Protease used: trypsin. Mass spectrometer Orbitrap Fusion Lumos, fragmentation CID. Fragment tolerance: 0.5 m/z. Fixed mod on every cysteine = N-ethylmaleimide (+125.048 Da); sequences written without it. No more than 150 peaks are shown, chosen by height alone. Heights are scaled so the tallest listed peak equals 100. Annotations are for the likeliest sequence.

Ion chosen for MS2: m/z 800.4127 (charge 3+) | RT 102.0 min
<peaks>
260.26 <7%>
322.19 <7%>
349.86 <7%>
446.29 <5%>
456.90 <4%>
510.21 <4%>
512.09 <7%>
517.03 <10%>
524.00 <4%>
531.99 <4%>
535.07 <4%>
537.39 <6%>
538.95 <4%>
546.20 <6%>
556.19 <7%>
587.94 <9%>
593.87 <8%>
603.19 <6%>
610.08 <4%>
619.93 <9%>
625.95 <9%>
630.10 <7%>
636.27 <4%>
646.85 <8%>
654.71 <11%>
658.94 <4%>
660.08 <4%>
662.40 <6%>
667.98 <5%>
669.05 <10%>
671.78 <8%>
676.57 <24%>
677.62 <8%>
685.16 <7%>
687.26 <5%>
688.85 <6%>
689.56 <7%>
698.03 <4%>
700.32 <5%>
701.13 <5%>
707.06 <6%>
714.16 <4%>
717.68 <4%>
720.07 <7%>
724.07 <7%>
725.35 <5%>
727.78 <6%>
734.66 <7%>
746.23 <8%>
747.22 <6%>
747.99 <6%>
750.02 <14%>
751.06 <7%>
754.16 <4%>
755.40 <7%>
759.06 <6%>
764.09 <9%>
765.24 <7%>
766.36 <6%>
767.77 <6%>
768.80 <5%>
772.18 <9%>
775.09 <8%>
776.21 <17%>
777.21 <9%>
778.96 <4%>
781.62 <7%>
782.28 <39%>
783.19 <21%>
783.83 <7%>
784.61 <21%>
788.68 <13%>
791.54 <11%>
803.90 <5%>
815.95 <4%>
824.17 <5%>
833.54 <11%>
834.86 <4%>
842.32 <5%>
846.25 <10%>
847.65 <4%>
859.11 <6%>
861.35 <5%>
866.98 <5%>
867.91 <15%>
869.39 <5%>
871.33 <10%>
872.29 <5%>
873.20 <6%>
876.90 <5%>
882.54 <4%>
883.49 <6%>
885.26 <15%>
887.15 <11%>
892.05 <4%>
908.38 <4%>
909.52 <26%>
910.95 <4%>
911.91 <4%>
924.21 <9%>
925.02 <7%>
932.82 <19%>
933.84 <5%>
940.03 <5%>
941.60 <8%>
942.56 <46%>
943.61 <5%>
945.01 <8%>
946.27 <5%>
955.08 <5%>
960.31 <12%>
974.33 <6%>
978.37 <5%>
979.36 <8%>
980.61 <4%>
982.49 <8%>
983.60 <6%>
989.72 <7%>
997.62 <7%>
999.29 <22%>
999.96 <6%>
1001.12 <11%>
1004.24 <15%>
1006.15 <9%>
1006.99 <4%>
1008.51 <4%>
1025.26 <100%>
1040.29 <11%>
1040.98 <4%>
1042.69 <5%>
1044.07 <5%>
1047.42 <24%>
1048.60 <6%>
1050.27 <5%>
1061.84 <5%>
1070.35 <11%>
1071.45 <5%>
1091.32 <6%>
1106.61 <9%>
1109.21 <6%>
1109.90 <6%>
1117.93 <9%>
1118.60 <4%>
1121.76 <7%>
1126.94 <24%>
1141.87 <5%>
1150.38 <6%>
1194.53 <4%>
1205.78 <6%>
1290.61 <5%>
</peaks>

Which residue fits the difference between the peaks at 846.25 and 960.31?
Gap 114.06: asparagine (N), residue mass 114.04.

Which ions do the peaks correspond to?
517.03 = y_4, 846.25 = y_7, 960.31 = y_8, 1047.42 = y_9, 1194.53 = y_10, 654.71 = y_11 2+, 1040.29 = y_18 2+, 1004.24 = b_8, 676.57 = b_11 2+, 885.26 = b_15 2+, 1070.35 = b_18 2+, 1126.94 = b_19 2+, 867.91 = y_15-H2O 2+, 776.21 = b_6-H2O, 932.82 = b_16-H2O 2+, 1048.60 = y_9 iso1

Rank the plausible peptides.
YRVIDFPISNFSNSEIEQIK
Conf.: 0.99

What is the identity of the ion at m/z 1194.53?
For m/z 1194.53, the assignment is y_10: the last 10 residues (FSNSEIEQIK), charge 1+.

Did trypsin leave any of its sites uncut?
Yes: after R2 (1 in all).

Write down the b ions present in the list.
b8, b11, b15, b18 and b19.

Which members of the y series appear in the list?
y4, y7, y8, y9, y10, y11 and y18.